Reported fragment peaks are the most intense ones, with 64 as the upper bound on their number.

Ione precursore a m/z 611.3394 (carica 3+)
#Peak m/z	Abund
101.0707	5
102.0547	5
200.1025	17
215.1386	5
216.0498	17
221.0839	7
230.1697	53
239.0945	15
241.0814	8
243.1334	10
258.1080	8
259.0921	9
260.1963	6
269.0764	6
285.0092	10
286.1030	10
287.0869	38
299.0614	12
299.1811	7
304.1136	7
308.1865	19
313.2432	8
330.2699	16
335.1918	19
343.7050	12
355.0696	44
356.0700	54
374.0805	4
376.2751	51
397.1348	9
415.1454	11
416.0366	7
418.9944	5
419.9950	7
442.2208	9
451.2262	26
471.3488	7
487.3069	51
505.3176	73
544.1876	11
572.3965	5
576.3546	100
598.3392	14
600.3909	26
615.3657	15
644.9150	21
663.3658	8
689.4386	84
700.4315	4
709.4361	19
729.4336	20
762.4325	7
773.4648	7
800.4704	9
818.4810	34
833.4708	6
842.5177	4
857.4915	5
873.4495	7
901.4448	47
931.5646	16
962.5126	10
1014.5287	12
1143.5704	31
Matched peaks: 376.2751 y1, 505.3176 y2, 576.3546 y3, 689.4386 y4, 818.4810 y5, 931.5646 y6, 901.4448 b5, 451.2262 b5^2, 1014.5287 b6, 1143.5704 b7, 487.3069 y2-H2O, 800.4704 y5-H2O, 442.2208 b5-H2O^2, 873.4495 a5, 200.1025 internal AQ, 215.1386 internal LE-CO, 243.1334 internal LE, 258.1080 internal QE, 101.0707 imm Q, 102.0547 imm E, 230.1697 cleaved tag
Hits:
1. (tmt)-DAQEK(succ)LELAEK(tmt) [probable, 90%]
PTMs: a TMT 6/10/11-plex tag on the N-terminus, succinylation on K5 and a TMT 6/10/11-plex tag on K11 | Molecular formula: C74[13C]8H136N16[15N]2O28 | Precursor mass error: -0.9 ppm | Cleavages seen: 6 of 10

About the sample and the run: The analysed material came from Mus musculus. The sample: strain: C57BL/6J; material: quadriceps muscle; extract: TiO2 phosphopeptide enrichment (acetyl-lysine flow-through); sex: female; mixed groups: young, aged, aged + Corylin, pooled reference. The protein sample was treated with trypsin for digestion. Recorded on Orbitrap Fusion Lumos.